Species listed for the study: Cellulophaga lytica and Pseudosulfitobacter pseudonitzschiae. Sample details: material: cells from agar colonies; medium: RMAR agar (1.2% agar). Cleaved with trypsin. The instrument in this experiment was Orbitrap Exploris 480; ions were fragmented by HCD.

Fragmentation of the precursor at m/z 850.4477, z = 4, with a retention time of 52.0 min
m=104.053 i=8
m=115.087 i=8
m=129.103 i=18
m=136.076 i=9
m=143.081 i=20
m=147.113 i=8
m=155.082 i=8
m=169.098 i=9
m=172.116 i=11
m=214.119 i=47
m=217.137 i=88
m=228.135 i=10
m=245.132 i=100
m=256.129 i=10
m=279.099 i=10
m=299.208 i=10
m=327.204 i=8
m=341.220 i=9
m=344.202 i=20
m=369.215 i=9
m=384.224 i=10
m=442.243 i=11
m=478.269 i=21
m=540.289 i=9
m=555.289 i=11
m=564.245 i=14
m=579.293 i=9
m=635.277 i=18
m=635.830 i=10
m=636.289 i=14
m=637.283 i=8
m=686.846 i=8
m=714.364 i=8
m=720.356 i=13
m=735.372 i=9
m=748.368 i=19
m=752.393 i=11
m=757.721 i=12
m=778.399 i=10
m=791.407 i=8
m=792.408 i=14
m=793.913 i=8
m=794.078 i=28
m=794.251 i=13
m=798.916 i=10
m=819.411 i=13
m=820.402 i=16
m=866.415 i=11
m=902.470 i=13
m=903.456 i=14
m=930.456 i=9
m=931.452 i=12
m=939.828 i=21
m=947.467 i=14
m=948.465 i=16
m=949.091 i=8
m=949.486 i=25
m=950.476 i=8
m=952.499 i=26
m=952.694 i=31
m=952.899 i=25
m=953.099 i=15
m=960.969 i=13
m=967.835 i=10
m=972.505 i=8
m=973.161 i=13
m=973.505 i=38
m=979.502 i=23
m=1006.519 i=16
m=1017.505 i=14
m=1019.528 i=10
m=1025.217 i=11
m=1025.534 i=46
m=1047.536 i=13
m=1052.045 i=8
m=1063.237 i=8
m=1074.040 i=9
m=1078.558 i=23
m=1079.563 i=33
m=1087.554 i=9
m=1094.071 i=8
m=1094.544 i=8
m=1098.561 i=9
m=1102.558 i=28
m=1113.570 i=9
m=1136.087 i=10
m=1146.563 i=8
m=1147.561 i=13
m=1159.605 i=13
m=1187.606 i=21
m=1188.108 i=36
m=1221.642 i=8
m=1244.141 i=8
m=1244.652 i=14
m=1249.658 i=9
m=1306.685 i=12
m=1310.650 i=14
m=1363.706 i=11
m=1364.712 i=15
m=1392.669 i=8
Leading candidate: AAALGVTGDAVERAEALVNAGVDAVVIDTAHGHTK (strong)
Modified residues: none | Elemental formula: C145H240N44O50 | Explained intensity: 18% | Bond coverage: 12 of 34 | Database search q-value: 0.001 | Species: Cellulophaga lytica | Measured neutral mass: 3397.762 Da | Peptide ends: one end was not made by the enzyme | Residues whose order the peaks leave open: V6-L17, V18-V22, D23-V25, D28-A30, G32-T34
Fragment ions: 115.087: a2, 129.103: y1-18, 143.081: b2, 147.113: y1, 214.119: b3, 299.208: a4, 327.204: b4, 384.224: b5, 442.243: y4, 579.293: y5, 866.415: y8, 902.470: y18(2+), 979.502: y9, 1078.558: y10, 1102.558: b24-18(2+), 1159.605: y11-18, 1363.706: y13, 1364.712: y13 iso1